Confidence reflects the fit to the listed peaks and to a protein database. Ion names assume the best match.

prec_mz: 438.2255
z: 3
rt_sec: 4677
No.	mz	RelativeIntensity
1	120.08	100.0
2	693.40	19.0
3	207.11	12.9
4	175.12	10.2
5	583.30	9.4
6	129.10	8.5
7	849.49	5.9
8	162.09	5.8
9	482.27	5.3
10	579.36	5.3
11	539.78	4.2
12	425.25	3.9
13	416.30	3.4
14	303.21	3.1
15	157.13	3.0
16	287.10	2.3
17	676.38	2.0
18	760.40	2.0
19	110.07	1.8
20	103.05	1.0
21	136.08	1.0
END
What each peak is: 175.12 -> y_1+ +R, 303.21 -> y_2+ +K, 416.30 -> y_3+ +I, 579.36 -> y_4+ +Y, 693.40 -> y_5+ +N, 849.49 -> y_7+ +GV, 425.25 -> y_7++, 482.27 -> y_8++ +N, 539.78 -> y_9++ +D, 583.30 -> y_10++ +S, 676.38 -> y_5-NH3+, 207.11 -> a_2+, 287.10 -> internal DNG, 120.08 -> F immonium, 136.08 -> Y immonium
Leading candidate: FSDNGVNYIKR, high, 99%
Molecular formula: C58H89N17O18 | Monoisotopic mass: 1311.6571 Da | Precursor error: -1.9 ppm | Intensity explained: 89% | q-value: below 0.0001 | Source protein: Membrane protein insertase YidC (yidC, P0A140) | Protein's organism: Pseudomonas putida | Precursor neutral mass: 1311.655 Da | Order not shown by the fragments: G5-V6

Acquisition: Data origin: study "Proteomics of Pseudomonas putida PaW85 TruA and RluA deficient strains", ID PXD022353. Sample species: Pseudomonas putida KT2440. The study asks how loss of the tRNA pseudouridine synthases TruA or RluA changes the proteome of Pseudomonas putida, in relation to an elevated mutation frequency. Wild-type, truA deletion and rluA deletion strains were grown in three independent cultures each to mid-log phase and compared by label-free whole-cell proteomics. Recorded for this sample: strain: PaW85 (KT2440 isogenic); material: whole cells; genotype: wild type; medium: M9 glucose + casamino acids; time: mid-log phase. Proteins were proteolysed with trypsin. Run on LTQ Orbitrap XL.